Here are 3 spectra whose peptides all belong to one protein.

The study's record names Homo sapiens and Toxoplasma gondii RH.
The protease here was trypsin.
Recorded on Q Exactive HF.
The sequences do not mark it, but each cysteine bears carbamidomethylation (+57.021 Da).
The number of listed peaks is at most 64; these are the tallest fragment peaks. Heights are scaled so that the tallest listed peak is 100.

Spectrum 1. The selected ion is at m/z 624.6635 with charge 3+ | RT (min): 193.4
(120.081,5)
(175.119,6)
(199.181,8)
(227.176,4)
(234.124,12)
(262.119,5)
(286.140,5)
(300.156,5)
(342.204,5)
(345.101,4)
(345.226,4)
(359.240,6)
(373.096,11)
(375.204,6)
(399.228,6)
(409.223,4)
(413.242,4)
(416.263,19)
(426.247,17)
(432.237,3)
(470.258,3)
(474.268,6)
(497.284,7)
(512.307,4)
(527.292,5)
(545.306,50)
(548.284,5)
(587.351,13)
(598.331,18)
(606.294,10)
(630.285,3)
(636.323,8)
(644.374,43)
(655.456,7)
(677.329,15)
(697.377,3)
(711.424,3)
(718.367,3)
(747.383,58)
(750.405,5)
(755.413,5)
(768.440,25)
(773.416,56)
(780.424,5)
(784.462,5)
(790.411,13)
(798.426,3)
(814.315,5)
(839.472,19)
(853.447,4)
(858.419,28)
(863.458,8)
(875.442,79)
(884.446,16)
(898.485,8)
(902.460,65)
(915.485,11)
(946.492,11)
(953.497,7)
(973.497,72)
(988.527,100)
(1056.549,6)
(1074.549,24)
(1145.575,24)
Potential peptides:
  LLDAVANTTAEEVEAVAR - 0.99
Assignments: 175.119 -> y1 | 199.181 -> a2 | 227.176 -> b2 | 286.140 -> internal-DAV | 300.156 -> internal-LDA | 342.204 -> b3 | 345.226 -> y3 | 399.228 -> internal-LDAV | 413.242 -> b4 | 416.263 -> y4 | 512.307 -> b5 | 527.292 -> y5-H2O | 545.306 -> y5 | 636.323 -> y12-H2O²⁺ | 644.374 -> y6 | 755.413 -> y7-H2O | 773.416 -> y7 | 780.424 -> b8-H2O | 884.446 -> y8-H2O | 902.460 -> y8 | 953.497 -> b10-NH3 | 973.497 -> y9 | 1074.549 -> y10

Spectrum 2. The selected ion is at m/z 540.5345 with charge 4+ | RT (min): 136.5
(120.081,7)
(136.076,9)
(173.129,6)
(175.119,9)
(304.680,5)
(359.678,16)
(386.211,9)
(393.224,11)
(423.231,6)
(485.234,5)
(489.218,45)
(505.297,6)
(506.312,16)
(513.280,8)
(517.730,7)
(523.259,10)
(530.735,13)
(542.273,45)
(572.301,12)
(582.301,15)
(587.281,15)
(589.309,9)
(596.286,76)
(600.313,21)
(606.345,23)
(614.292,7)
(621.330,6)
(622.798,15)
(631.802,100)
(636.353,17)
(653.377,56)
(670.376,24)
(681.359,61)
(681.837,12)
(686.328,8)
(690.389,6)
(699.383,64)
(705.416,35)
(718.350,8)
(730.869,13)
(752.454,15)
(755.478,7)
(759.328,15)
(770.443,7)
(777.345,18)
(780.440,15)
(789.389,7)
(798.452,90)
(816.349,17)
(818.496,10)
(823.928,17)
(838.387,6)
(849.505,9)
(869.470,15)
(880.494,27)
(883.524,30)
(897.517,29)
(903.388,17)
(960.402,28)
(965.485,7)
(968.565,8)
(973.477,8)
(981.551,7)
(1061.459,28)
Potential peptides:
  VYLHSVVVALTGSDEERER - 0.99
Assignments: 136.076 -> immonium Y | 175.119 -> y1 | 359.678 -> y5²⁺ | 489.218 -> y8²⁺ | 513.280 -> b4 | 530.735 -> y9-H2O²⁺ | 582.301 -> b5-H2O | 587.281 -> y10-H2O²⁺ | 589.309 -> y4 | 596.286 -> y10²⁺ | 600.313 -> b5 | 622.798 -> y11-H2O²⁺ | 631.802 -> y11²⁺ | 699.383 -> b6 | 718.350 -> y5 | 730.869 -> y13²⁺ | 780.440 -> b7-H2O | 798.452 -> b7 | 816.349 -> y6-NH3 | 823.928 -> y15²⁺ | 897.517 -> b8 | 903.388 -> y7-NH3 | 960.402 -> y8-NH3 | 968.565 -> b9 | 1061.459 -> y9-NH3

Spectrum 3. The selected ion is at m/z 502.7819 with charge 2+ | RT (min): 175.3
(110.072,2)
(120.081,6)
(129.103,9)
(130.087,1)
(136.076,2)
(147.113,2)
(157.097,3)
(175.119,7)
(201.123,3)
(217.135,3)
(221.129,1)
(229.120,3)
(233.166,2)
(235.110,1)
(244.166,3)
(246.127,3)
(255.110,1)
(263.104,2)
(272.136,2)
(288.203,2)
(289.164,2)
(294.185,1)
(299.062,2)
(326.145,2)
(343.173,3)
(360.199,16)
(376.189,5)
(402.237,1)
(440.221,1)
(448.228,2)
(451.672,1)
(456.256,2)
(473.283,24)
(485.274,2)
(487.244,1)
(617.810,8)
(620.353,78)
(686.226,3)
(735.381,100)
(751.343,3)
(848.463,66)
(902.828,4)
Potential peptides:
  GVLDFLANR - 0.99
Assignments: 120.081 -> immonium F | 129.103 -> a2 | 157.097 -> b2 | 175.119 -> y1 | 201.123 -> internal-LD-CO | 229.120 -> internal-LD | 235.110 -> internal-DF-CO | 263.104 -> internal-DF | 272.136 -> y2-NH3 | 289.164 -> y2 | 343.173 -> y3-NH3 | 360.199 -> y3 | 376.189 -> internal-LDF | 456.256 -> y4-NH3 | 473.283 -> y4 | 620.353 -> y5 | 735.381 -> y6 | 848.463 -> y7

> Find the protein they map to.
M16 family peptidase, putative (BN1205_031390, B9QNA3, Toxoplasma gondii).

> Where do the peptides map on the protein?
GVLDFLANR (138-146), LLDAVANTTAEEVEAVAR (1219-1236), VYLHSVVVALTGSDEERER (1237-1255).

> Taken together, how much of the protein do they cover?
46 out of 1353 residues (3%).